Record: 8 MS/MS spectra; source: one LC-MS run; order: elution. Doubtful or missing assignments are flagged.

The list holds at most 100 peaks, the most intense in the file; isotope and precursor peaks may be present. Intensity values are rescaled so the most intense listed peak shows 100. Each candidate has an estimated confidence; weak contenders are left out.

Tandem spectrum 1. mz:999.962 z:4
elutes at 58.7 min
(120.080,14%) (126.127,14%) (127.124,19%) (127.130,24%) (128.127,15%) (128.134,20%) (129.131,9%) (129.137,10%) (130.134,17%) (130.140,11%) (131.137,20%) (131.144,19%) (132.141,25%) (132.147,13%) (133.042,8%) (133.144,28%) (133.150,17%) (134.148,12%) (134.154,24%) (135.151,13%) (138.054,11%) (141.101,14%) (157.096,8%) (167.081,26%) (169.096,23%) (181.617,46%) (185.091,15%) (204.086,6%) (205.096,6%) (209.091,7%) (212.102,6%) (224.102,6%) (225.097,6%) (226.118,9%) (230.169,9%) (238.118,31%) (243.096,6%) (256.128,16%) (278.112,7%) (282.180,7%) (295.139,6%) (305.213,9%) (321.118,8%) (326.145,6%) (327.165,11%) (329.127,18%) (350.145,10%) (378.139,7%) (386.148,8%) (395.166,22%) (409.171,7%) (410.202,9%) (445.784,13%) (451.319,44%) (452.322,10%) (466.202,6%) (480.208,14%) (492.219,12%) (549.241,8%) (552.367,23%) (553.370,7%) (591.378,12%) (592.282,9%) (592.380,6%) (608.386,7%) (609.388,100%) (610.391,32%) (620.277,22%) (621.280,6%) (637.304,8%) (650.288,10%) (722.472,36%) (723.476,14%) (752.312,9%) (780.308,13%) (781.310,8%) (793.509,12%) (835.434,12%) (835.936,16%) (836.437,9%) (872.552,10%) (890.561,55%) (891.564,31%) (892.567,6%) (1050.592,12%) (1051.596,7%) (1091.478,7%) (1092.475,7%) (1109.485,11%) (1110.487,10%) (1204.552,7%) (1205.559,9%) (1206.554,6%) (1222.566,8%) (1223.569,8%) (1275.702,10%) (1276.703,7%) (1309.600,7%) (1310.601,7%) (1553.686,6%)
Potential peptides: {"(ac)-AEPSAATQSHSISSSSFGAEPSAPGGGGS(ph)PGAC(cam)PALGTK(tmtpro)": 0.65, "(ac)-AEPSAATQSHSISSS(ph)SFGAEPSAPGGGGSPGAC(cam)PALGTK(tmtpro)": 0.05, "(ac)-AEPSAATQSHSISSSS(ph)FGAEPSAPGGGGSPGAC(cam)PALGTK(tmtpro)": 0.05, "(ac)-AEPSAATQSHSISSSSFGAEPS(ph)APGGGGSPGAC(cam)PALGTK(tmtpro)": 0.05}
Same sequence; the site is what is uncertain.
Identified fragments under the best match:
imm. F: 120.080
reporter ion: 126.127
reporter ion: 127.124
reporter ion: 127.130
reporter ion: 128.127
reporter ion: 128.134
reporter ion: 129.131
reporter ion: 129.137
reporter ion: 130.134
reporter ion: 130.140
reporter ion: 131.137
reporter ion: 131.144
reporter ion: 132.141
reporter ion: 132.147
imm. C(cam): 133.042
reporter ion: 133.144
reporter ion: 133.150
reporter ion: 134.148
reporter ion: 134.154
reporter ion: 135.151
int. AP-CO: 141.101
int. PS-CO: 157.096
int. PS-H2O: 167.081
int. AP: 169.096
int. PS: 185.091
int. FG: 205.096
int. PGG: 212.102
int. SH: 225.097
int. APG: 226.118
int. PSA-H2O: 238.118
b2+: 243.096
int. PSA: 256.128
int. PAL: 282.180
cleaved tag: 305.213
int. PGGGG: 326.145
int. PSAA: 327.165
int. AC(cam)P: 329.127
int. PGAC(cam): 386.148
b4-H2O+: 409.171
int. PSAPG: 410.202
y6++: 445.784
y1+: 451.319
y1+ isotope: 452.322
b5-H2O+: 480.208
y2+: 552.367
y2+ isotope: 553.370
y3-H2O+: 591.378
y3-H2O+ isotope: 592.380
y3+: 609.388
y3+ isotope: 610.391
y4+: 722.472
y4+ isotope: 723.476
y5+: 793.509
y16-H3PO4++: 835.434
y16-H3PO4++ isotope: 835.936
y16-H3PO4++ 2nd isotope: 836.437
y6-H2O+: 872.552
y6+: 890.561
y6+ isotope: 891.564
y6+ 2nd isotope: 892.567
y7+: 1050.592
y7+ isotope: 1051.596
b11-H2O+: 1091.478
b11-H2O+ isotope: 1092.475
b11+: 1109.485
b11+ isotope: 1110.487
b12-H2O+: 1204.552
b12-H2O+ isotope: 1205.559
b12-H2O+ 2nd isotope: 1206.554
b12+: 1222.566
b12+ isotope: 1223.569
y10+: 1275.702
y10+ isotope: 1276.703
b13+: 1309.600
b13+ isotope: 1310.601

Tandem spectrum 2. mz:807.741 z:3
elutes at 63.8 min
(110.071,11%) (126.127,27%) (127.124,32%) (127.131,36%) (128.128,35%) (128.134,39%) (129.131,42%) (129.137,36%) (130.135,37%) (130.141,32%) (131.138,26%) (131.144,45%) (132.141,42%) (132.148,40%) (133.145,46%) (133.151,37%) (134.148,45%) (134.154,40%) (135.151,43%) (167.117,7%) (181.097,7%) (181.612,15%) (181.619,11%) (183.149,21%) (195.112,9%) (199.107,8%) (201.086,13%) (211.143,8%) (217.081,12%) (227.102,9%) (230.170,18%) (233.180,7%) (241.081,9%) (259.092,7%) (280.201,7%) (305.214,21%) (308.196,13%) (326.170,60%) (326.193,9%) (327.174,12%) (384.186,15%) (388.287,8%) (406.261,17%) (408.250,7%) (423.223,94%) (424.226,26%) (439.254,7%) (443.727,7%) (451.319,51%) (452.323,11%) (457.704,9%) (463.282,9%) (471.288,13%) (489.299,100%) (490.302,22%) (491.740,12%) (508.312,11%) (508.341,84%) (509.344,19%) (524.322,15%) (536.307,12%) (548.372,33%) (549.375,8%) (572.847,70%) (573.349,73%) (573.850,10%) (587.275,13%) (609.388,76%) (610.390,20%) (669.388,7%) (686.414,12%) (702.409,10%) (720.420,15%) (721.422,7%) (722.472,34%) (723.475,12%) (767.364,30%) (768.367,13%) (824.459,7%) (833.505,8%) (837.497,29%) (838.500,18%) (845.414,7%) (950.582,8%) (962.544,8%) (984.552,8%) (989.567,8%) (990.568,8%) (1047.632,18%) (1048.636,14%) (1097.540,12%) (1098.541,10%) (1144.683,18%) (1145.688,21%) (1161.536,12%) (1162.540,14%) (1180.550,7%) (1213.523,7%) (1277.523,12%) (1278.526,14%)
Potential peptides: {"(tmtpro)-TT(ph)PTM(ox)SEEPPLDLTGK(tmtpro)": 0.95}
Identified fragments:
reporter ion: 126.127
reporter ion: 127.124
reporter ion: 127.131
reporter ion: 128.128
reporter ion: 128.134
reporter ion: 129.131
reporter ion: 129.137
reporter ion: 130.135
reporter ion: 130.141
reporter ion: 131.138
reporter ion: 131.144
reporter ion: 132.141
reporter ion: 132.148
reporter ion: 133.145
reporter ion: 133.151
reporter ion: 134.148
reporter ion: 134.154
reporter ion: 135.151
cleaved tag: 305.214
int. PPL: 308.196
int. PLD: 326.170
int. PLD isotope: 327.174
b1+: 406.261
int. PPLD: 423.223
int. PPLD isotope: 424.226
int. PLDL: 439.254
y1+: 451.319
y1+ isotope: 452.323
b2-H3PO4+: 489.299
b2-H3PO4+ isotope: 490.302
y2+: 508.341
y2+ isotope: 509.344
y7++: 524.322
int. PPLDL: 536.307
y8++: 572.847
y8++ isotope: 573.349
y8++ 2nd isotope: 573.850
b2+: 587.275
y3+: 609.388
y3+ isotope: 610.390
y4+: 722.472
y4+ isotope: 723.475
b4-H2O+: 767.364
b4-H2O+ isotope: 768.367
y5+: 837.497
y5+ isotope: 838.500
y6+: 950.582
y7+: 1047.632
y7+ isotope: 1048.636
y8+: 1144.683
y8+ isotope: 1145.688
b8-CH4SO+: 1213.523
b8+: 1277.523
b8+ isotope: 1278.526

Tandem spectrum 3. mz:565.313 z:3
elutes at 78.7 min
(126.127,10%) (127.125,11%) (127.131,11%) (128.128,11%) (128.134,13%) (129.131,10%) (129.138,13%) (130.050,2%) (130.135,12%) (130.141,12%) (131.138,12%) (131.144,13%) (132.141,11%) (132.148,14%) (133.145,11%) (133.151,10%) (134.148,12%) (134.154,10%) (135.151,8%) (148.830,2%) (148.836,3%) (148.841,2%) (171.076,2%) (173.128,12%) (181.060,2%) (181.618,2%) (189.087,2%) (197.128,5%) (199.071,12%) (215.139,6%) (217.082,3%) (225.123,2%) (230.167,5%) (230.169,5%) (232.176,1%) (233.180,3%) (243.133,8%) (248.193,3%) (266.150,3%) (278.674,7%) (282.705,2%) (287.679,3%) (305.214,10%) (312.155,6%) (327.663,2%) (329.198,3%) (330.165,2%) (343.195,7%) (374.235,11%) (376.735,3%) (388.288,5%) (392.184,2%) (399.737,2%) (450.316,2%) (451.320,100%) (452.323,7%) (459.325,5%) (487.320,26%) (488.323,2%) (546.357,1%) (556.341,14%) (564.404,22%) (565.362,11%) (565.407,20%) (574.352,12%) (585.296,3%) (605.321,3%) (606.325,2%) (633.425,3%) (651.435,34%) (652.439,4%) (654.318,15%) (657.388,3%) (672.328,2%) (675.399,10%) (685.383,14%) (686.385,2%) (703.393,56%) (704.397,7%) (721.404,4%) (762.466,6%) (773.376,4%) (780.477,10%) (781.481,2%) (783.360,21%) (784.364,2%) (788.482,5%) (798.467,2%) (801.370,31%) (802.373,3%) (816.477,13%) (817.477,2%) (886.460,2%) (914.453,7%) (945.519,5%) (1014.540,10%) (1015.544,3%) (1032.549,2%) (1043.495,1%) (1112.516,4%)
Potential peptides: {"(tmtpro)-S(ph)LSELESLK(tmtpro)": 0.99}
Identified fragments:
reporter ion: 126.127
reporter ion: 127.125
reporter ion: 127.131
reporter ion: 128.128
reporter ion: 128.134
reporter ion: 129.131
reporter ion: 129.138
reporter ion: 130.135
reporter ion: 130.141
reporter ion: 131.138
reporter ion: 131.144
reporter ion: 132.141
reporter ion: 132.148
reporter ion: 133.145
reporter ion: 133.151
reporter ion: 134.148
reporter ion: 134.154
reporter ion: 135.151
int. SE-CO: 189.087
int. SE-H2O: 199.071
int. EL-CO: 215.139
int. SE: 217.082
int. EL-H2O: 225.123
int. EL: 243.133
y2++: 282.705
cleaved tag: 305.214
int. LSE-H2O: 312.155
int. LSE: 330.165
y1+: 451.320
y1+ isotope: 452.323
b2-H3PO4+: 487.320
b2-H3PO4+ isotope: 488.323
b3-H3PO4+: 574.352
b2+: 585.296
y3-H2O+: 633.425
y3+: 651.435
y3+ isotope: 652.439
b3-H2O+: 654.318
b3+: 672.328
b4-H3PO4+: 703.393
b4-H3PO4+ isotope: 704.397
y4-H2O+: 762.466
a4+: 773.376
y4+: 780.477
y4+ isotope: 781.481
b4-H2O+: 783.360
b4-H2O+ isotope: 784.364
b4+: 801.370
b4+ isotope: 802.373
b5-H3PO4+: 816.477
b5-H3PO4+ isotope: 817.477
a5+: 886.460
b5+: 914.453
b6-H3PO4+: 945.519
b7-H3PO4+: 1032.549
b6+: 1043.495
b7-H2O+: 1112.516

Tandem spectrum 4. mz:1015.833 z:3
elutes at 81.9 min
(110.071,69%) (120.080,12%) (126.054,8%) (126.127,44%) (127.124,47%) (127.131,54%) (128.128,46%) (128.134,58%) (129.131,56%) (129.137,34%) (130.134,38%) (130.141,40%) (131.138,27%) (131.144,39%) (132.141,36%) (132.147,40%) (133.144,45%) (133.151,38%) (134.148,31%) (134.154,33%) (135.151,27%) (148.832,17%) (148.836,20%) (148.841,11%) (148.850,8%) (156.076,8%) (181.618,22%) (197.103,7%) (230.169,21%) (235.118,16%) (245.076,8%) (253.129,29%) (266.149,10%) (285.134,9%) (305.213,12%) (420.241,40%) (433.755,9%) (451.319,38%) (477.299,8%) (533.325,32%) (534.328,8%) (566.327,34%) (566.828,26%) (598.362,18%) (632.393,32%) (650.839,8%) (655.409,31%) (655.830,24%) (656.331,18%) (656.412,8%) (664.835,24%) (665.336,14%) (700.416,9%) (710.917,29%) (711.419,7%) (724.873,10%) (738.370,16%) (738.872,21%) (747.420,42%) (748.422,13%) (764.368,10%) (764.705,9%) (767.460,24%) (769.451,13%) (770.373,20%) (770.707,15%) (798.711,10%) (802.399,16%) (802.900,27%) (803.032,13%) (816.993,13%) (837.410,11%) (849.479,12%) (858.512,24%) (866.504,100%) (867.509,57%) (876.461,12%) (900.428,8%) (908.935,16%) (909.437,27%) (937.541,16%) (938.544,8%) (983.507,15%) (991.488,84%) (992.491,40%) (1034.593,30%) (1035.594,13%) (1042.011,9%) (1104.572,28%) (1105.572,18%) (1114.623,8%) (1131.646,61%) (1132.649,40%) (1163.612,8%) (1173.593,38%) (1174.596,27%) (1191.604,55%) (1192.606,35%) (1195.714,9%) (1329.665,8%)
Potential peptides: {"(tmtpro)-DLVDEDLSHFQSGS(ph)PPAPNGFK(tmtpro)": 0.95}
Identified fragments:
imm. H: 110.071
imm. F: 120.080
reporter ion: 126.127
reporter ion: 127.124
reporter ion: 127.131
reporter ion: 128.128
reporter ion: 128.134
reporter ion: 129.131
reporter ion: 129.137
reporter ion: 130.134
reporter ion: 130.141
reporter ion: 131.138
reporter ion: 131.144
reporter ion: 132.141
reporter ion: 132.147
reporter ion: 133.144
reporter ion: 133.151
reporter ion: 134.148
reporter ion: 134.154
reporter ion: 135.151
int. DE: 245.076
int. PPA: 266.149
int. HF: 285.134
cleaved tag: 305.213
b1+: 420.241
y5++: 433.755
y1+: 451.319
b2+: 533.325
b2+ isotope: 534.328
y8++: 566.327
y8++ isotope: 566.828
b3+: 632.393
y3+: 655.409
b9-H2O++: 655.830
b9-H2O++ isotope: 656.331
y3+ isotope: 656.412
b9++: 664.835
b9++ isotope: 665.336
b10++: 738.370
b10++ isotope: 738.872
b4+: 747.420
b4+ isotope: 748.422
y4+: 769.451
b11++: 802.399
b11++ isotope: 802.900
y5-NH3+: 849.479
y5+: 866.504
y5+ isotope: 867.509
b5+: 876.461
b14-H3PO4++: 908.935
b14-H3PO4++ isotope: 909.437
y6+: 937.541
y6+ isotope: 938.544
b6+: 991.488
b6+ isotope: 992.491
y7+: 1034.593
y7+ isotope: 1035.594
b7+: 1104.572
b7+ isotope: 1105.572
y8-NH3+: 1114.623
y8+: 1131.646
y8+ isotope: 1132.649
a8+: 1163.612
b8-H2O+: 1173.593
b8-H2O+ isotope: 1174.596
b8+: 1191.604
b8+ isotope: 1192.606

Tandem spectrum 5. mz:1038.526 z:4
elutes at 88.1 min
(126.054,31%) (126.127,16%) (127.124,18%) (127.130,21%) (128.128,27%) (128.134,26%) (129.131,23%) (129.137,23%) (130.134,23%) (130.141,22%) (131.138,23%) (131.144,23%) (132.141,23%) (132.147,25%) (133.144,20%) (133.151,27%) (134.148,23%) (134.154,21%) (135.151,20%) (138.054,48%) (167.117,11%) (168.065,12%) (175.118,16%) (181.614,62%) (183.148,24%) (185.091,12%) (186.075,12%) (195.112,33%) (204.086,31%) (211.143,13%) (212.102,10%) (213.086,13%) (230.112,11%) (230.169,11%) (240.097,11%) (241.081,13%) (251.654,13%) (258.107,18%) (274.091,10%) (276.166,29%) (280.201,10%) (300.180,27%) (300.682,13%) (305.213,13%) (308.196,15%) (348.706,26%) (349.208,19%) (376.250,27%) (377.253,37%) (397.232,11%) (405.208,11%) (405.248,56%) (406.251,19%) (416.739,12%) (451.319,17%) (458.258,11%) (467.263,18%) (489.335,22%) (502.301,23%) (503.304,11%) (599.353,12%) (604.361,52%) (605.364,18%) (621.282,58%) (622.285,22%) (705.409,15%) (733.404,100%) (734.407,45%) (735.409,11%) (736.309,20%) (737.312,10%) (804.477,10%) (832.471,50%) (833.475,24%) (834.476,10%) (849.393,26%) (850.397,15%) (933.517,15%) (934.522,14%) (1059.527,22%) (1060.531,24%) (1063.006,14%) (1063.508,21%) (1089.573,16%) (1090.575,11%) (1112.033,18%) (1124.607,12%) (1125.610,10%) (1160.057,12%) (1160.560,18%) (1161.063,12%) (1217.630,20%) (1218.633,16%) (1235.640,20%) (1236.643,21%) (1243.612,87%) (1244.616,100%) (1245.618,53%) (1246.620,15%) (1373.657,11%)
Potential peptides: {"(tmtpro)-ALDEVTSSQPPPLPPPPPPAQETQEPSPILDSEETR": 0.99}
Identified fragments:
reporter ion: 126.127
reporter ion: 127.124
reporter ion: 127.130
reporter ion: 128.128
reporter ion: 128.134
reporter ion: 129.131
reporter ion: 129.137
reporter ion: 130.134
reporter ion: 130.141
reporter ion: 131.138
reporter ion: 131.144
reporter ion: 132.141
reporter ion: 132.147
reporter ion: 133.144
reporter ion: 133.151
reporter ion: 134.148
reporter ion: 134.154
reporter ion: 135.151
y1+: 175.118
y2+: 276.166
cleaved tag: 305.213
int. PPL: 308.196
b1+: 376.250
y3+: 405.208
int. PPPL: 405.248
int. PPPL isotope: 406.251
b2+: 489.335
int. PPPLP: 502.301
int. PPPLP isotope: 503.304
int. PPPLPP: 599.353
b3+: 604.361
b3+ isotope: 605.364
y5+: 621.282
y5+ isotope: 622.285
a4+: 705.409
b4+: 733.404
b4+ isotope: 734.407
b4+ 2nd isotope: 735.409
y6+: 736.309
y6+ isotope: 737.312
a5+: 804.477
b5+: 832.471
b5+ isotope: 833.475
b5+ 2nd isotope: 834.476
y7+: 849.393
y7+ isotope: 850.397
b6+: 933.517
b6+ isotope: 934.522
y9+: 1059.527
y9+ isotope: 1060.531
b8-H2O+: 1089.573
b8-H2O+ isotope: 1090.575
b9-H2O+: 1217.630
b9-H2O+ isotope: 1218.633
b9+: 1235.640
b9+ isotope: 1236.643
y11+: 1243.612
y11+ isotope: 1244.616
y11+ 2nd isotope: 1245.618
y11+ 3rd isotope: 1246.620

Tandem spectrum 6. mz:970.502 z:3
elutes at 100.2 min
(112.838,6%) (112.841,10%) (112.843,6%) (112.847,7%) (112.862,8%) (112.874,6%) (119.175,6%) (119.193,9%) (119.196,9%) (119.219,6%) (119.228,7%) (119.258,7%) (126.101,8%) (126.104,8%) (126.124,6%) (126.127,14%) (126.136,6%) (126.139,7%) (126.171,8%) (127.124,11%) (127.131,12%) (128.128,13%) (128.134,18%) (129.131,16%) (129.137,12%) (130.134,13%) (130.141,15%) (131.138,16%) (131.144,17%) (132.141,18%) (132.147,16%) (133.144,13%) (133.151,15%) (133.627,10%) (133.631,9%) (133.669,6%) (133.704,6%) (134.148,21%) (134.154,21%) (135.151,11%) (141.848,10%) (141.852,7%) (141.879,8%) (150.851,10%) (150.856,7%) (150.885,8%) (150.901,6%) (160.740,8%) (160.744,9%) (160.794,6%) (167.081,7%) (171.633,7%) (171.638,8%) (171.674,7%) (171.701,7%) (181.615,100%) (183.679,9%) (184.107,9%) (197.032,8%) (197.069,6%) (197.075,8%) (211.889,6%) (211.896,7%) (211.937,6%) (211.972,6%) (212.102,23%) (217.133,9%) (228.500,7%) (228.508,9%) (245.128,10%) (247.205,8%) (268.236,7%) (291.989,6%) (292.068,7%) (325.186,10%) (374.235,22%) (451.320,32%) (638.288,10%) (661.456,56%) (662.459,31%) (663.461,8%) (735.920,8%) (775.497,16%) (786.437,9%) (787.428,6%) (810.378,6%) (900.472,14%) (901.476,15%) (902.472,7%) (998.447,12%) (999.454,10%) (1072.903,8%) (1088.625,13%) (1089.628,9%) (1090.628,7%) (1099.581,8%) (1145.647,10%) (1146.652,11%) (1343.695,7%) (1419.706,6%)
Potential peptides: {"(tmtpro)-S(ph)PSLDNPTPFPNLGPSENPLK(tmtpro)": 0.85}
Identified fragments:
reporter ion: 126.124
reporter ion: 126.127
reporter ion: 126.136
reporter ion: 127.124
reporter ion: 127.131
reporter ion: 128.128
reporter ion: 128.134
reporter ion: 129.131
reporter ion: 129.137
reporter ion: 130.134
reporter ion: 130.141
reporter ion: 131.138
reporter ion: 131.144
reporter ion: 132.141
reporter ion: 132.147
reporter ion: 133.144
reporter ion: 133.151
reporter ion: 134.148
reporter ion: 134.154
reporter ion: 135.151
y1+: 451.320
b3-H2O+: 638.288
y3+: 661.456
y3+ isotope: 662.459
y3+ 2nd isotope: 663.461
y4+: 775.497
b5-H3PO4+: 786.437
b6-H3PO4+: 900.472
b6-H3PO4+ isotope: 901.476
b6-H3PO4+ 2nd isotope: 902.472
b6+: 998.447
b6+ isotope: 999.454
y7+: 1088.625
y7+ isotope: 1089.628
y7+ 2nd isotope: 1090.628
y8+: 1145.647
y8+ isotope: 1146.652

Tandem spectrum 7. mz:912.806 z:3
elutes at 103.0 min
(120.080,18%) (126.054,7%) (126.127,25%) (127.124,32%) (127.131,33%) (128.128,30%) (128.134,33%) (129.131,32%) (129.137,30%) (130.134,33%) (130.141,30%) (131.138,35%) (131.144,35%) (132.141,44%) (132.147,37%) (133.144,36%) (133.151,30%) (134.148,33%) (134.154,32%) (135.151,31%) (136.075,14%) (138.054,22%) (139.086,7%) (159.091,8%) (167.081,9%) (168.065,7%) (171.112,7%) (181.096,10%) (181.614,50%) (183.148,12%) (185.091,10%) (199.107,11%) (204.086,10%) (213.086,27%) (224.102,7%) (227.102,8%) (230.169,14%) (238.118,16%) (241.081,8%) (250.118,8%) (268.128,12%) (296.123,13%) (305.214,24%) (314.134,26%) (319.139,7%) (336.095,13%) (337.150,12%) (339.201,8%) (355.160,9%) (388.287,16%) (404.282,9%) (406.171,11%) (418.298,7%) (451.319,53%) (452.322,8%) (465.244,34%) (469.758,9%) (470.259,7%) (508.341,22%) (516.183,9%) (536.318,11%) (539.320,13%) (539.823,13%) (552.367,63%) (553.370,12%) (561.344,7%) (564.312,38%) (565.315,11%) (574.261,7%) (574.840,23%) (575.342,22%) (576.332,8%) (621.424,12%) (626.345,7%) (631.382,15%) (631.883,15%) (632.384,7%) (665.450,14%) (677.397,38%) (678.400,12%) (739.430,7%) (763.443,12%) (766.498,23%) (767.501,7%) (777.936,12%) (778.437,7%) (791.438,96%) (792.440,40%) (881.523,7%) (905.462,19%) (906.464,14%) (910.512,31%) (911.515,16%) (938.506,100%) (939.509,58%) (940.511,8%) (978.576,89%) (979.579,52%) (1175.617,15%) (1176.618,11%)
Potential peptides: {"(tmtpro)-C(cam)VLNFPAS(ph)PTSSIPDTLTK(tmtpro)": 0.85}
Identified fragments:
imm. F: 120.080
reporter ion: 126.127
reporter ion: 127.124
reporter ion: 127.131
reporter ion: 128.128
reporter ion: 128.134
reporter ion: 129.131
reporter ion: 129.137
reporter ion: 130.134
reporter ion: 130.141
reporter ion: 131.138
reporter ion: 131.144
reporter ion: 132.141
reporter ion: 132.147
reporter ion: 133.144
reporter ion: 133.151
reporter ion: 134.148
reporter ion: 134.154
reporter ion: 135.151
int. PT-CO: 171.112
int. PT-H2O: 181.096
int. PD-CO: 185.091
int. PT: 199.107
int. PD: 213.086
int. PDT-H2O: 296.123
cleaved tag: 305.214
int. PDT: 314.134
int. PAS(ph): 336.095
y1+: 451.319
y1+ isotope: 452.322
b1+: 465.244
a2+: 536.318
y2+: 552.367
y2+ isotope: 553.370
b2+: 564.312
b2+ isotope: 565.315
y3+: 665.450
b3+: 677.397
b3+ isotope: 678.400
a4+: 763.443
y4+: 766.498
y4+ isotope: 767.501
b4+: 791.438
b4+ isotope: 792.440
y5+: 881.523
a5+: 910.512
a5+ isotope: 911.515
b5+: 938.506
b5+ isotope: 939.509
b5+ 2nd isotope: 940.511
y6+: 978.576
y6+ isotope: 979.579
b8-H3PO4+: 1175.617
b8-H3PO4+ isotope: 1176.618

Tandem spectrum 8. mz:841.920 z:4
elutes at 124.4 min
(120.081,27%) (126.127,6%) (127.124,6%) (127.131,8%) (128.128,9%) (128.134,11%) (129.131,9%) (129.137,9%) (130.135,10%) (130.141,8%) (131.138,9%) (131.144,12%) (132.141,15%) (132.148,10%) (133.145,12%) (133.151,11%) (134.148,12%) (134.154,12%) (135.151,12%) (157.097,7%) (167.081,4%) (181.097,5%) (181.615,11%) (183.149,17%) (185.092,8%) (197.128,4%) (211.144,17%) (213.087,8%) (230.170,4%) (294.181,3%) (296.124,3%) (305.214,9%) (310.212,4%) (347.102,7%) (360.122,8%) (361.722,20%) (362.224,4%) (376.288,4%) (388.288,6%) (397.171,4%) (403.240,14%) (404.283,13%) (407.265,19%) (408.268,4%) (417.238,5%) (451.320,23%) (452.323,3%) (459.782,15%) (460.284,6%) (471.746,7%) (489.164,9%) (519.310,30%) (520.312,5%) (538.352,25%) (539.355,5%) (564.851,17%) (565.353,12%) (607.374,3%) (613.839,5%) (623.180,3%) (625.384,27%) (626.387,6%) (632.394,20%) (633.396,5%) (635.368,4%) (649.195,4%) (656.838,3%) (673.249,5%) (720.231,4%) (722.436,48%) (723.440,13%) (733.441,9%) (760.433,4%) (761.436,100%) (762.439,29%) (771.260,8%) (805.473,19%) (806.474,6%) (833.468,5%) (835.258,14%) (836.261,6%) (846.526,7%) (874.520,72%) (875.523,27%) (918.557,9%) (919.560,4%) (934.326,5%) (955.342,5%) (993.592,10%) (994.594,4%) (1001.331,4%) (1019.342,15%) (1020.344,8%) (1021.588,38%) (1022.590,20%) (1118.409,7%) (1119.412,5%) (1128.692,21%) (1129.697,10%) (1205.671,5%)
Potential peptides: {"(tmtpro)-VDLELFPSPDM(ox)EC(cam)ADVPLLT(ph)PSSK(tmtpro)": 0.99}
Identified fragments:
imm. F: 120.081
reporter ion: 126.127
reporter ion: 127.124
reporter ion: 127.131
reporter ion: 128.128
reporter ion: 128.134
reporter ion: 129.131
reporter ion: 129.137
reporter ion: 130.135
reporter ion: 130.141
reporter ion: 131.138
reporter ion: 131.144
reporter ion: 132.141
reporter ion: 132.148
reporter ion: 133.145
reporter ion: 133.151
reporter ion: 134.148
reporter ion: 134.154
reporter ion: 135.151
int. PS-CO: 157.097
int. PS-H2O: 167.081
int. PL-CO: 183.149
int. PS: 185.092
int. VP: 197.128
int. PL: 211.144
int. PD: 213.087
cleaved tag: 305.214
int. VPL: 310.212
int. C(cam)AD: 347.102
int. PDM(ox): 360.122
y4++: 361.722
y4++ isotope: 362.224
a1+: 376.288
int. PSPD: 397.171
y5-H3PO4++: 403.240
b1+: 404.283
y1+: 451.320
y1+ isotope: 452.323
y6-H3PO4++: 459.782
y6-H3PO4++ isotope: 460.284
int. PDM(ox)E: 489.164
b2+: 519.310
b2+ isotope: 520.312
y2+: 538.352
y2+ isotope: 539.355
y8-H3PO4++: 564.851
y8-H3PO4++ isotope: 565.353
y3-H2O+: 607.374
y8++: 613.839
y3+: 625.384
y3+ isotope: 626.387
b3+: 632.394
b3+ isotope: 633.396
int. PDM(ox)EC(cam): 649.195
int. PSPDM(ox)E: 673.249
int. PDM(ox)EC(cam)A: 720.231
y4+: 722.436
y4+ isotope: 723.440
a4+: 733.441
b4+: 761.436
b4+ isotope: 762.439
y5-H3PO4+: 805.473
y5-H3PO4+ isotope: 806.474
a5+: 846.526
b5+: 874.520
b5+ isotope: 875.523
y6-H3PO4+: 918.557
y6-H3PO4+ isotope: 919.560
a6+: 993.592
a6+ isotope: 994.594
b6+: 1021.588
b6+ isotope: 1022.590
y8-H3PO4+: 1128.692
y8-H3PO4+ isotope: 1129.697
b8+: 1205.671

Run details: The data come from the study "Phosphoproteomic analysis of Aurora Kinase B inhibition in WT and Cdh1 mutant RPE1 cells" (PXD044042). The sample was prepared from Homo sapiens. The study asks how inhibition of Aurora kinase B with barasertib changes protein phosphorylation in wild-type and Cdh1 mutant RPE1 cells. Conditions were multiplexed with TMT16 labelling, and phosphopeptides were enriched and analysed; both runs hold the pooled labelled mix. Proteins were digested with trypsin. Instrument used: Orbitrap Eclipse. Fragmentation used: HCD.